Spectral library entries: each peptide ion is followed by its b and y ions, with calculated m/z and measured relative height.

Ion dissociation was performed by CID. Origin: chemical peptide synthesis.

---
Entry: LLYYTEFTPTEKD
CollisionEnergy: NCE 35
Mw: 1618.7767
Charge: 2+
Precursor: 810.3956
mass_to_charge: [262.1397,345.6689,390.2387,391.1823,492.2300,534.2482,553.3021,589.2828,615.7798,654.3497,690.3304,697.3115,743.8768,753.8536,783.3923,837.3989,930.4608,966.4415,1031.5084,1067.4891,1128.5612,1229.6089,1230.5525,1358.6515,1393.6158]
h: [50,80,130,50,30,10,60,999,20,80,589,430,90,50,170,350,270,340,410,549,20,60,380,150,360]
assignment: ["y2","y6^2","b3","y3","y4","y9^2","b4","y5","y10^2","b5","y6","y11^2","b12^2","y12^2","b6","y7","b7","y8","b8","y9","b9","b10","y10","b11","y11"]

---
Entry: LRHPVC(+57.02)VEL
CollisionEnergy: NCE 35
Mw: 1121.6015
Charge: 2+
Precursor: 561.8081
mass_to_charge: [261.1445,270.1924,360.2129,382.2052,407.2514,431.7394,496.2607,504.3041,505.2660,520.2436,603.3726,716.3647,763.4032,853.4236,862.4716,991.5142]
h: [20,60,20,120,100,260,999,20,70,70,210,90,60,60,150,20]
assignment: ["y2","b2","y3","b6^2","b3","b7^2","b8^2","b4","y8^2","y4","b5","y6","b6","y7","b7","b8"]

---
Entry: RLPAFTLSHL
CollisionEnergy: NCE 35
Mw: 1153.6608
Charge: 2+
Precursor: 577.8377
mass_to_charge: [269.1608,270.1924,356.1928,367.2452,400.2449,438.2823,443.7609,469.2769,512.2903,570.3246,585.3508,686.3984,717.3930,788.4301,799.4825,885.4828,886.5145,998.5670,1023.5734]
h: [294,74,168,21,21,53,74,53,904,95,74,116,21,32,463,126,999,32,32]
assignment: ["y2","b2","y3","b3","b7^2","b4","b8^2","y4","b9^2","y5","b5","b6","y6","y7","b7","y8","b8","y9","b9"]